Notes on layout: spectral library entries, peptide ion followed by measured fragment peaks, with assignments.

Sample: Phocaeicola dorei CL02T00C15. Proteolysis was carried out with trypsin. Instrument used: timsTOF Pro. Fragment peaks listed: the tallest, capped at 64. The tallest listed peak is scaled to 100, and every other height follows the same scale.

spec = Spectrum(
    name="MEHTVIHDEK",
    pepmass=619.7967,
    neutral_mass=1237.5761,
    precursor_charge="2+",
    mzs=[239.117,258.157,267.112,276.155,295.100,348.123,390.210,391.182,398.144,399.155,424.709,427.696,433.708,440.215,460.201,470.776,480.750,482.218,489.755,493.729,499.191,515.226,528.238,530.243,545.272,546.749,554.262,555.281,556.245,560.193,560.273,562.245,563.297,563.780,566.292,570.269,570.317,576.274,580.261,581.273,589.326,592.782,594.285,598.261,601.784,603.273,610.790,611.264,611.292,611.776,612.799,641.323,685.355,703.358,711.356,740.389,741.369,820.407,833.393,841.448,878.310,893.440,963.431,964.452],
    intensities=[10,11,6,7,7,10,7,16,32,11,8,6,8,7,11,7,38,8,100,9,17,8,35,15,11,24,12,7,8,10,10,16,8,8,6,10,6,6,19,11,7,8,9,24,29,9,27,20,48,32,9,38,10,7,13,29,6,10,6,57,9,7,8,9],
    label=["","","","y2","","","","y3","b3","","b7^2","","","","","","y8-H2O^2","b8^2","y8^2","","b4","","y4","","y9-H2O^2","b9^2","","","","","","","","","","a5","","","b5-H2O","","","","","b5","","","parent-H2O^2","","parent-NH3^2","","","y5","","","b6","y6","","","","y7","","","b8",""]
)
Confidence: high

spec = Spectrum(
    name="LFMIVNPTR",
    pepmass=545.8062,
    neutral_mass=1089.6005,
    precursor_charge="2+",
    mzs=[217.133,229.156,233.168,234.131,251.147,283.175,305.630,342.897,357.172,372.229,373.186,373.216,392.202,400.198,405.692,408.187,408.708,408.736,415.724,419.264,423.210,423.233,434.239,436.178,461.286,462.258,462.294,471.230,474.288,487.260,489.268,494.793,496.777,497.210,501.260,503.309,505.287,507.230,514.819,522.797,537.288,538.233,553.254,573.239,586.330,587.323,594.308,598.241,605.322,651.331,664.346,665.356,682.448,699.414,700.416,757.385,772.503,828.388,830.452,832.468,846.439,916.480,917.490,977.521],
    intensities=[14,13,18,11,11,10,10,13,11,10,11,32,34,12,13,13,13,11,12,16,13,18,13,12,11,11,11,22,10,16,11,17,13,10,17,16,30,11,20,10,31,11,11,19,100,23,17,12,10,13,13,16,13,37,59,13,11,13,82,24,30,10,21,20],
    label=["","","a2","","","","","","","","","y3","b3","","","","","","y7^2","","","","","","","","","","","y4","y8^2","","","","","","b4","","","","parent-NH3^2","","","","y5","","","","","","","","","y6","","","","","y7","","","b8","","y8"]
)
Confidence: high

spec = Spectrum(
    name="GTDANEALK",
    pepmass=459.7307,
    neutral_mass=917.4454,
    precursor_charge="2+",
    mzs=[256.090,289.122,322.667,331.234,345.143,358.169,361.182,363.180,382.708,386.174,417.222,419.210,426.219,431.222,432.733,441.210,442.226,442.245,445.902,450.723,451.729,452.166,474.232,501.182,515.265,519.249,522.232,542.294,547.270,552.784,554.304,557.273,561.301,572.307,573.239,574.318,575.287,585.295,614.312,632.338,635.328,643.308,645.356,667.346,668.341,668.359,674.381,676.322,677.322,678.283,686.338,690.364,706.340,733.343,742.366,743.346,743.370,748.390,750.351,760.381,763.370,765.400,807.323,808.342],
    intensities=[7,6,9,10,9,6,6,8,9,7,16,7,6,7,13,8,9,11,6,12,12,6,23,8,6,7,12,8,12,6,7,7,7,7,6,24,6,6,6,8,15,6,42,6,8,6,8,10,15,6,13,6,6,9,6,8,7,6,10,100,8,21,12,11],
    label=["b3-H2O","","","y3","b4","","","","","","","","","y8^2","","","","","","parent-H2O^2","","","","","","","","","","","","","","","","y5","","","","","","","y6","","","","","","","","","","","","y7-H2O","y7-NH3","","","","y7","","","",""]
)
Confidence: high